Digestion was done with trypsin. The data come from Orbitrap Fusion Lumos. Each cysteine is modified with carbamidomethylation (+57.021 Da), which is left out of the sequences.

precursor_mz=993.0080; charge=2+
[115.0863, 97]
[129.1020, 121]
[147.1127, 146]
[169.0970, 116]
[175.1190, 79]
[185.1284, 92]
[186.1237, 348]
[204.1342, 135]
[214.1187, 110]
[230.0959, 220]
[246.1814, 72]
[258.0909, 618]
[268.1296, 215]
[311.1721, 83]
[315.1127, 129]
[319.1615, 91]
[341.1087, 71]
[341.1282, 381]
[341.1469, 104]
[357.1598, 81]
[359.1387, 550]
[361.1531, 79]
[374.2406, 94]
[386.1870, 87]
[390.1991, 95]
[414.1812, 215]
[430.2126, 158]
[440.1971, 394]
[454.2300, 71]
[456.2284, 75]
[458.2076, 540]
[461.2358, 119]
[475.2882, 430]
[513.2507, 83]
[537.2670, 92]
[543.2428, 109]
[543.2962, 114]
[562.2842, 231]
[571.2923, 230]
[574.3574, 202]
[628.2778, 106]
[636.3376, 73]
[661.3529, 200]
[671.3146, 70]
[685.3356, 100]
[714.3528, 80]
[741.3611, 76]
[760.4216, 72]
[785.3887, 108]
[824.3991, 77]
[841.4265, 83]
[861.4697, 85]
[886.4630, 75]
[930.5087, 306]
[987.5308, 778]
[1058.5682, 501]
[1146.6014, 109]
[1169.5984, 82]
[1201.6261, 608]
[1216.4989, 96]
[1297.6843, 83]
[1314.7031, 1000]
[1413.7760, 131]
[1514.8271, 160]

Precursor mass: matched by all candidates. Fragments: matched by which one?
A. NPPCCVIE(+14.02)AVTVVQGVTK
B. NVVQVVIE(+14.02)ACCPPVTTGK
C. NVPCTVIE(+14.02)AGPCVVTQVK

Answer: C

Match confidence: strong
Fragment assignments: 1314.70 [y12], 987.53 [y9], 258.09 [internal-PC], 1201.63 [y11], 359.14 [internal-PCT], 458.21 [internal-VPCT], 1058.57 [y10], 475.29 [y4], 341.13 [internal-PCT-18], 186.12 [a2], 930.51 [y8], 571.29 [internal-PCTVI], 230.10 [internal-PC-28], 414.18 [internal-GPCV], 574.36 [y5], 1514.83 [y14], 147.11 [y1], 1413.78 [y13], 315.11 [internal-GPC], 129.10 [y1-18], 214.12 [b2], 685.34 [internal-PCVVTQ], 374.24 [y3], 311.17 [b3], 1297.68 [y12-17], 357.16 [internal-VPC], 714.35 [internal-PCTVIE(+14.02)], 361.15 [internal-CTV], 886.46 [y16^2], 456.23 [internal-PCVV], 246.18 [y2], 671.31 [b6]